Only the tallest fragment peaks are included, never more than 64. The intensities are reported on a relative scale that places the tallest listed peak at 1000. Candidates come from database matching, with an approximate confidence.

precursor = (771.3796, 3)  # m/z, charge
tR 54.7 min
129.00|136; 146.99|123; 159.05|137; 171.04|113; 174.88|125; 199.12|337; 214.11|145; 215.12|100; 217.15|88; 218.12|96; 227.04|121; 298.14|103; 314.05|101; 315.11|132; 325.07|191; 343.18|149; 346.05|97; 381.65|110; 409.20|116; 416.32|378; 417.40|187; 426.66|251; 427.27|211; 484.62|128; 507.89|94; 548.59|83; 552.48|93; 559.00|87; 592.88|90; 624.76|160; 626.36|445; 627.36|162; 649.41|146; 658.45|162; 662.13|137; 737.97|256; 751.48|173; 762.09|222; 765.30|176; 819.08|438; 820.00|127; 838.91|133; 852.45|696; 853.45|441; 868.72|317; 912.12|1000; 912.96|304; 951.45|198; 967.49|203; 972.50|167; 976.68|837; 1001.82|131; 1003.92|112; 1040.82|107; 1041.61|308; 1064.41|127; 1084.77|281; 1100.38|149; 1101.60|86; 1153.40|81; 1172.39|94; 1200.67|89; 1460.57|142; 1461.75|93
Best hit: GSSEESVDEDRGLVPEPLPTAK - high
PTMs: none
Calculated mass: 2311.1179 Da
Error: -0.4 ppm
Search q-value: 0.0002
Organism: Mus musculus
Peaks accounted for: 146.99 -> y1; 218.12 -> y2; 416.32 -> y4; 626.36 -> y6; 852.45 -> y8; 951.45 -> y9; 1064.41 -> y10; 819.08 -> y15^2; 868.72 -> y16^2; 912.12 -> y17^2; 976.68 -> y18^2; 1040.82 -> y19^2; 1084.77 -> y20^2; 624.76 -> b12^2; 1460.57 -> b14; 129.00 -> y1-H2O; 552.48 -> y11-H2O^2; 214.11 -> b3-H2O; 343.18 -> b4-H2O; 426.66 -> y12^3 or y8^2; 627.36 -> y6 13C; 853.45 -> y8 13C; 1461.75 -> b14 13C

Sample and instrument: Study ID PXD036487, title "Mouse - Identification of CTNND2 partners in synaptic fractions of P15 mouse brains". In terms of species, the sample is from Mus musculus. Experimental condition: strain: Swiss; material: brain synaptic membrane fraction; time: postnatal day 15. The sample was digested using trypsin. The instrument in this experiment was Orbitrap Fusion; ions were fragmented by HCD. Fragments were measured at unit resolution, so match them within 0.5 m/z.